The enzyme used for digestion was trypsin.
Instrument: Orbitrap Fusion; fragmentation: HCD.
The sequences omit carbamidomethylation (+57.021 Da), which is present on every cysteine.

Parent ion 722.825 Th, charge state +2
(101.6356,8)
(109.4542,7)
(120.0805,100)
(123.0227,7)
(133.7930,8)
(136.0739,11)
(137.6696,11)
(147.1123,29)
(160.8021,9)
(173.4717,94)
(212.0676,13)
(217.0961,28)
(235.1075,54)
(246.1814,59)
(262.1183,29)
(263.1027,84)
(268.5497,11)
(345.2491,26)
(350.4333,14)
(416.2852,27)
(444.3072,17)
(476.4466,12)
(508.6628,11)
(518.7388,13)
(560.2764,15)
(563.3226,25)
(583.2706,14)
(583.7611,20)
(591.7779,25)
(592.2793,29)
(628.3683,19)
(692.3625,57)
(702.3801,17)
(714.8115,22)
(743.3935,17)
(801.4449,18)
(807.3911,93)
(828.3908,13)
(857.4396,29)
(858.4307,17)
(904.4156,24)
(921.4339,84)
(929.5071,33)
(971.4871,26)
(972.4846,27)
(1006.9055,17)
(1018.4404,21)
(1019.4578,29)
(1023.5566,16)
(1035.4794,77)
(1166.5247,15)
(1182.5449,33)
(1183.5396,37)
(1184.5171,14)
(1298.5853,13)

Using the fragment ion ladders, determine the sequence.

Charge 2+ and m/z 722.825 put the neutral mass of the precursor at 1443.635 Da.

The y ladder begins at 19.018 (water plus a proton) and is read from the C-terminus:
y1 147.1123: +128.0945 = K
y2 246.1814: +99.0691 = V
y3 345.2491: +99.0677 = V
y4 416.2852: +71.0361 = A
y5 563.3226: +147.0374 = M(+15.99)
y6 692.3625: +129.0399 = E
y7 807.3911: +115.0286 = D
y8 921.4339: +114.0428 = N
y9 1035.4794: +114.0455 = N
y10 1182.5449: +147.0655 = F
Delta (MH+ - last y): 262.10 = perhaps D + F, or M + M (order unknown)

These steps get as far as <262.10>FNNDEM(ox)AVVK, leaving the gaps open.

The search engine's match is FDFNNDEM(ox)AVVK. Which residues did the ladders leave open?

The gap of 262.10 is FD, calculated 262.095.
The peptide's calculated mass is 1443.634 Da.

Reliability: 99%
Interpreted peaks: 120.0805 [F immonium]; 807.3911 [y7]; 263.1027 [b2]; 921.4339 [y8]; 1035.4794 [y9]; 246.1814 [y2]; 692.3625 [y6]; 235.1075 [a2]; 1183.5396 [y10 iso1]; 1182.5449 [y10]; 147.1123 [y1]; 592.2793 [y10^2 iso1]; 262.1183 [internal FN]; 857.4396 [y8-CH4SO]; 416.2852 [y4]; 345.2491 [y3]; 563.3226 [y5]; 591.7779 [y10^2]; 904.4156 [y8-NH3]; 1018.4404 [y9-NH3]; 628.3683 [y6-CH4SO]; 743.3935 [y7-CH4SO]